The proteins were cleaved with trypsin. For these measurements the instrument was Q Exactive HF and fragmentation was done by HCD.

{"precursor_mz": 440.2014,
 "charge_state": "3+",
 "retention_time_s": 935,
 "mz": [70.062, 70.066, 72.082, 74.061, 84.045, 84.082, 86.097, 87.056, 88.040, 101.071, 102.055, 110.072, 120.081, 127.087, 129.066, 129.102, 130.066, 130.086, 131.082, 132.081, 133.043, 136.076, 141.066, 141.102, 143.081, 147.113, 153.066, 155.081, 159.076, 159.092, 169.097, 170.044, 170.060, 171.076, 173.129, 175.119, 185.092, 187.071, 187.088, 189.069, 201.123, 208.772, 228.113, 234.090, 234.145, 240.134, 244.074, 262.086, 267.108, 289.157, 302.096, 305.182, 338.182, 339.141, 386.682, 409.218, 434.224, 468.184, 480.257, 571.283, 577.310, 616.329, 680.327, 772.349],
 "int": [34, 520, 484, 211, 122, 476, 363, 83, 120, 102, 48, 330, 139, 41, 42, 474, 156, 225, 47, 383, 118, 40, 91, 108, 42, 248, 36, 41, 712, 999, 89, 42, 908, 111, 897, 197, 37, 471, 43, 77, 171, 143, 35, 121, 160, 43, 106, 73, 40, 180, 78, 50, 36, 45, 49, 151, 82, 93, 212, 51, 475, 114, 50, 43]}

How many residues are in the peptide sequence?
11 residues long.

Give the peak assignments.
72.082 (immonium V), 74.061 (y1^2), 84.045 (immonium E-H2O), 84.082 (immonium K-NH3), 87.056 (immonium N), 102.055 (immonium E), 110.072 (immonium H), 129.102 (y1-H2O), 130.086 (y1-NH3), 133.043 (immonium C(cam)), 147.113 (y1), 159.092 (immonium W), 234.145 (y2), 305.182 (y3), 339.141 (int SNH), 386.682 (y7^2), 434.224 (y4), 468.184 (int SNHE), 571.283 (y5)

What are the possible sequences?
WC(cam)TVSNHEASK
Estimated confidence: almost certain, 99%
Lower-ranked matches: none in contention
Probably mixed in: DADPAAYR (2+, m/z 439.70): 175.119 (y1), 187.071 (b2), 302.096 (b3), 338.182 (y2), 409.218 (y3), 480.257 (y4), 577.310 (y5)